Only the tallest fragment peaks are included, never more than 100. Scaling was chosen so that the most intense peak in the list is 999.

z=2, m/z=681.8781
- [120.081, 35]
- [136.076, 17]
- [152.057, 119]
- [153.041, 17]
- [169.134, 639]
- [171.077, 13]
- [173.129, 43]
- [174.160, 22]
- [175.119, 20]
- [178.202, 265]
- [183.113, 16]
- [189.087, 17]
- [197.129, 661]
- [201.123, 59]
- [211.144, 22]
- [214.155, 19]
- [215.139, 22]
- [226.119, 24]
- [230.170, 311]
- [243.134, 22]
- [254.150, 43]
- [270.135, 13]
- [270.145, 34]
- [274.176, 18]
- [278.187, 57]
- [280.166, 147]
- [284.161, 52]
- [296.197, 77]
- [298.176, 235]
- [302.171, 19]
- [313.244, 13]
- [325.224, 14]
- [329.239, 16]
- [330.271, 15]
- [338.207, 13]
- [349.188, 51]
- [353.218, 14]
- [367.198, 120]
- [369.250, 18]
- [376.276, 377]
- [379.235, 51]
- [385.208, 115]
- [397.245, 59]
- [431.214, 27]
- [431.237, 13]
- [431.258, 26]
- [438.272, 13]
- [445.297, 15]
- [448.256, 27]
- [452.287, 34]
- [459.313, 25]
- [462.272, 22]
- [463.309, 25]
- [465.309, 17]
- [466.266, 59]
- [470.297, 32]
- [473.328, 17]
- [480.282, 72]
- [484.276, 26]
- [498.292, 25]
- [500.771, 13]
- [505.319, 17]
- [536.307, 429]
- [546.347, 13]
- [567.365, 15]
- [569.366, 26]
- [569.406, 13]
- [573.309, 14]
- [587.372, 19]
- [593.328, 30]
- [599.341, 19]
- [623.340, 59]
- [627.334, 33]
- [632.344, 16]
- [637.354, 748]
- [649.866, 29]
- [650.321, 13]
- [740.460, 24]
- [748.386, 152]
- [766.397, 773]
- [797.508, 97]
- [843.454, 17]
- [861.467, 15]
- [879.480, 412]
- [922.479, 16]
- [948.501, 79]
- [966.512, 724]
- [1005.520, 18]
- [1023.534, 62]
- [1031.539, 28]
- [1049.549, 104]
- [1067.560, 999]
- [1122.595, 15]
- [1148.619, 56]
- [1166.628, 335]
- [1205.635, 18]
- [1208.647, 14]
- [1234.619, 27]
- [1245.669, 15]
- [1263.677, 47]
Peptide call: VPVTSLETC(cam)K(tmt)
Confidence: 0.99
PTMs: carbamidomethylation on C9 and a TMT 6/10/11-plex tag on K10
Theoretical neutral mass: 1361.7427 Da
Matched intensity: 82%
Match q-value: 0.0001
Order not fixed by the main ion series: none
Fragment ions:
- y1, 376.276
- y2, 536.307
- y3, 637.354
- y4, 766.397
- y5, 879.480
- y6, 966.512
- y7, 1067.560
- y8, 1166.628
- y9, 1263.677
- y9++, 632.344
- b2, 197.129
- b3, 296.197
- b4, 397.245
- b5, 484.276
- y4-H2O, 748.386
- y5-H2O, 861.467
- y5-H2O++, 431.237
- y6-H2O, 948.501
- y7-H2O, 1049.549
- y8-H2O, 1148.619
- y9-H2O, 1245.669
- y9-H2O++, 623.340
- b3-H2O, 278.187
- b4-H2O, 379.235
- b5-H2O, 466.266
- a2, 169.134
- a4, 369.250
- TS-H2O internal, 171.077
- VT-CO internal, 173.129
- VT-H2O internal, 183.113
- TS internal, 189.087
- VT internal, 201.123
- LE-CO internal, 215.139
- LE internal, 243.134
- PVT-H2O internal, 280.166
- TSL-H2O internal, 284.161
- PVT internal, 298.176
- TSL internal, 302.171
- PVTS internal, 385.208
- TSLE internal, 431.214
- PVTSL internal, 498.292
- PVTSLE internal, 627.334
- cleaved tag, 230.170

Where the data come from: Species of origin: Mus musculus. Sample details: run type: fraction series; material: liver; genotype: Hlcs floxed; time: 24 h fasted; tmt mix: eGFP-injected control and iCre-injected Hlcs liver knockout; fraction: 19. The sample was digested using trypsin. Measured on Orbitrap Fusion Lumos (HCD).